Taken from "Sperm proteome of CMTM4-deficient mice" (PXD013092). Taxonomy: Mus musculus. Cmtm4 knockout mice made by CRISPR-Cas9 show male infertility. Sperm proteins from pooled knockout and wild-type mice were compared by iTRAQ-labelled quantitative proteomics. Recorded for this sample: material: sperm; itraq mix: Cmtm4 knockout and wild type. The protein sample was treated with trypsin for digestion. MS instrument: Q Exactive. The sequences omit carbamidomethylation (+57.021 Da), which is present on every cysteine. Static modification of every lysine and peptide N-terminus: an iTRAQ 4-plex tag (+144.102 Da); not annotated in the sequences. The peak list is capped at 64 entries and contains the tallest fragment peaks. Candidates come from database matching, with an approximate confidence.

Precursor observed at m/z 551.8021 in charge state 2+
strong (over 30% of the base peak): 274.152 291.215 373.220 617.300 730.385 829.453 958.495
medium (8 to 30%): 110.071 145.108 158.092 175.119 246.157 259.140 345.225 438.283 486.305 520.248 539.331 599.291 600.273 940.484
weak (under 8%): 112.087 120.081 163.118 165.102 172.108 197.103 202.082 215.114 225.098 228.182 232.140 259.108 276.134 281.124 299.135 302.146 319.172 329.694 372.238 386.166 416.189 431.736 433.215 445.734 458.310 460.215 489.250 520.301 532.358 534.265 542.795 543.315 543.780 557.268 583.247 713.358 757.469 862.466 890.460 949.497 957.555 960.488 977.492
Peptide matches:
- EVLPSNSGR | 0.99
Chemical formula: C43[13C]3H79N14[15N]O16
Calculated monoisotopic mass: 1101.5900 Da
Species: Mus musculus
Order not shown by the fragments: none
Fragment assignments:
  112.087 imm. R-NH3
  145.108 whole tag
  158.092 y1-NH3
  175.119 y1
  202.082 internal SN
  215.114 y2-NH3
  232.140 y2
  246.157 a1
  274.152 b1
  281.124 internal PSN-H2O
  299.135 internal PSN
  302.146 y3-NH3
  319.172 y3
  345.225 a2
  373.220 b2
  386.166 internal PSNS
  416.189 y4-NH3
  433.215 y4
  458.310 a3
  486.305 b3
  520.248 y5
  542.795 p-H2O²⁺
  599.291 y6-H2O
  600.273 y6-NH3
  617.300 y6
  713.358 y7-NH3
  730.385 y7
  829.453 y8